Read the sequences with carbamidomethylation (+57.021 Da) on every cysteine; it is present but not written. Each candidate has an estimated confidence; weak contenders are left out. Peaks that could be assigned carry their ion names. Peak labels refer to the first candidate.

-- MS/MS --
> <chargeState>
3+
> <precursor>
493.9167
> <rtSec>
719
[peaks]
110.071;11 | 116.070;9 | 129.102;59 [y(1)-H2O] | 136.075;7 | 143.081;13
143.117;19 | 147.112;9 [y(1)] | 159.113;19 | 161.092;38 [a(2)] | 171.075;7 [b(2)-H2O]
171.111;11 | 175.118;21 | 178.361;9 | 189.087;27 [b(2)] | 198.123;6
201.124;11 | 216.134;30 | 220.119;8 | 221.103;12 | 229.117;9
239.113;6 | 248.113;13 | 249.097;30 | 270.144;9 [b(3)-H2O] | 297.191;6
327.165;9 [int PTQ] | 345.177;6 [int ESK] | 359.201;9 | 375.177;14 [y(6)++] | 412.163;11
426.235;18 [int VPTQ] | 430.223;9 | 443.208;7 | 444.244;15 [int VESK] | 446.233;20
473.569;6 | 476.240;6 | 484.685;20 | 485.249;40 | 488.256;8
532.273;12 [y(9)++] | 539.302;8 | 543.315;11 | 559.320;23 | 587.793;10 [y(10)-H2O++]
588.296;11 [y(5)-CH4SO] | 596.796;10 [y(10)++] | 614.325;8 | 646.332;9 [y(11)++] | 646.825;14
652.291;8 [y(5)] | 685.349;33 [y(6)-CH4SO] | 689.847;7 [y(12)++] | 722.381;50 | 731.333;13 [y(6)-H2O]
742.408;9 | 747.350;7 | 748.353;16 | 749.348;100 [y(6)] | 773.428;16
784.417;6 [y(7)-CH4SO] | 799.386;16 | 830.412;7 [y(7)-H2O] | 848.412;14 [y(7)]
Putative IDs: {"TSVESKVPTQM[Oxidation]EK": 0.99}
Chemical formula: C61H106N16O24S
Error: -0.3 ppm
Matched intensity: 45%
Cleavages seen: 8 of 12
Protein's organism: Homo sapiens
Residues the ladder does not order: S5-K6, T9-E12

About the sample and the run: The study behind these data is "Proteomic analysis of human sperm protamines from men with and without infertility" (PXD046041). Taxonomy: Homo sapiens. The sample: material: sperm; extract: acid-extracted protamines, gel bands of protamine 1 and 2. Digest: trypsin. Tandem mass spectra were obtained on Orbitrap Fusion Lumos.